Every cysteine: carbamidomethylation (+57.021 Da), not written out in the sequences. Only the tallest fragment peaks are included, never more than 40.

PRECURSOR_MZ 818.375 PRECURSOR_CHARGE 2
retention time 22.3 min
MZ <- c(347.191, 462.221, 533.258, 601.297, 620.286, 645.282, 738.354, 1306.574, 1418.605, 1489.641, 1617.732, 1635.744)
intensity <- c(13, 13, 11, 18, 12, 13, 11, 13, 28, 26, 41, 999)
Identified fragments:
347.19 → y3
462.22 → y4
533.26 → y5
620.29 → y6
1306.57 → y11
601.30 → b5
738.35 → b6
645.28 → b11++
1418.61 → b12
1489.64 → b13
1635.74 → prec
Candidates, best first: {"TLDRDHFMSADEAK": 0.90}
Molecular formula: C68H106N20O25S; Monoisotopic mass: 1634.7359 Da; Backbone bonds with an ion: 9 of 13; Protein's organism: Caulobacter vibrioides; Measured neutral mass: 1634.735 Da

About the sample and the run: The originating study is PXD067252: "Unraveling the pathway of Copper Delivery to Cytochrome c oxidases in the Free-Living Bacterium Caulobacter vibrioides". Taxon: Caulobacter vibrioides NA1000. Experimental condition: strain: NA1000; material: whole cells. Cleaved with trypsin. Spectrometer: timsTOF Pro.